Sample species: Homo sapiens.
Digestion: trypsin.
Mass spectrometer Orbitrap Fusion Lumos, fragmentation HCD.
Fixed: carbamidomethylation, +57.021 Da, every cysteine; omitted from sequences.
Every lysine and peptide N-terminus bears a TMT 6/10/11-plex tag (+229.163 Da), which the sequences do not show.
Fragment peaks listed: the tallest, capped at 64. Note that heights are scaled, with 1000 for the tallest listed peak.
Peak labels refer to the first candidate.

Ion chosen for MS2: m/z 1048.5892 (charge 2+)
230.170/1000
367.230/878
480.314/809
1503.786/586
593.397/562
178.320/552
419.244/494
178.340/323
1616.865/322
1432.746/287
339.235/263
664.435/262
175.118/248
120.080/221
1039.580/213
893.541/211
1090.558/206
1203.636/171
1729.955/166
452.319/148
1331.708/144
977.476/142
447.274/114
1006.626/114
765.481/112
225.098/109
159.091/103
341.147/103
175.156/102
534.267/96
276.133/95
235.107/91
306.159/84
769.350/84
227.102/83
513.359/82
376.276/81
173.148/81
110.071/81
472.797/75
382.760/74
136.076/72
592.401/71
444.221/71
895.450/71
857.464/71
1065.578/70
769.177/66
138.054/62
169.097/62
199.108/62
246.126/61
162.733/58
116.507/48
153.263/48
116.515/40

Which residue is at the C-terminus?
Arginine [R].

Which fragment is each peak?
175.118: y1
306.159: y2
419.244: y3
534.267: y4
977.476: y8
1090.558: y9
1203.636: y10
1331.708: y11
1432.746: y12
1503.786: y13
1616.865: y14
1729.955: y15
367.230: b1
480.314: b2
593.397: b3
664.435: b4
765.481: b5
893.541: b6
1006.626: b7
339.235: a1
452.319: a2
1039.580: precursor-18(2+)
110.071: imm. H
230.170: cleaved tag

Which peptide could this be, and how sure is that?
HLIATQLLSNLEDIMR, 0.99

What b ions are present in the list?
b1, b2, b3, b4, b5, b6 and b7.

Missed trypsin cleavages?
Zero missed sites.